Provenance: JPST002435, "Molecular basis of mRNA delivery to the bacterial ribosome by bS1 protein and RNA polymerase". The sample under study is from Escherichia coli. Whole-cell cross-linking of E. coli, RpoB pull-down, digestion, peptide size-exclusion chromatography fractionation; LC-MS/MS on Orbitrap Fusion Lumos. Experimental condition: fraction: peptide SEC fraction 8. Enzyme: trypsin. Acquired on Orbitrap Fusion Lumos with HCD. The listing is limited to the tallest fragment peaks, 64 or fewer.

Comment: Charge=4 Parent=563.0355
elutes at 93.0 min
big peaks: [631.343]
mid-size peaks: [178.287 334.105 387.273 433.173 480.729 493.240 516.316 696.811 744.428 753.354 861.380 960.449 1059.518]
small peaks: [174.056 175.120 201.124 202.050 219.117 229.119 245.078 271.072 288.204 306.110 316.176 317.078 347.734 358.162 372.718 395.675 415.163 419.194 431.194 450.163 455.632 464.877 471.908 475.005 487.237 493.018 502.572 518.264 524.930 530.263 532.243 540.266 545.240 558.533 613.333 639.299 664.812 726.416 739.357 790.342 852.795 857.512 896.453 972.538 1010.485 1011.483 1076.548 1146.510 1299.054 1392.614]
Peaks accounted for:
175.120,y(1)
201.124,internal VE-CO
219.117,a(2)
229.119,internal VE
245.078,internal DE
288.204,y(2)
306.110,internal W(+31.99)D-CO
316.176,y(5) 2+
334.105,internal W(+31.99)D
358.162,internal LDE
372.718,y(6) 2+
387.273,y(3)
395.675,b(6) 2+
431.194,b(7) 2+
433.173,internal VW(+31.99)D
480.729,b(8) 2+
516.316,y(4)
530.263,b(9) 2+
532.243,internal VVW(+31.99)D
558.533,precursor-H2O 4+
613.333,y(5)-H2O
631.343,y(5)
639.299,b(10) 2+
696.811,b(11) 2+
726.416,y(6)-H2O
744.428,y(6)
753.354,b(12) 2+
790.342,b(6)
857.512,y(7)
861.380,b(7)
896.453,b(8)-CH4SO
960.449,b(8)
972.538,y(8)
1059.518,b(9)
1392.614,b(11)
Proposed sequence: M(+15.99)VEREEAVVW(+31.99)DILDEVIR
Conf.: strong, 90%
Elemental formula: C97H157N25O34S; Mass error: +3.7 ppm; Intensity explained: 79%; Bond coverage: 12 of 17; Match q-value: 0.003; From protein: DNA-directed RNA polymerase subunit beta' (rpoC, P0A8T8); Protein's organism: Escherichia coli; Residues the ladder does not order: M1-E6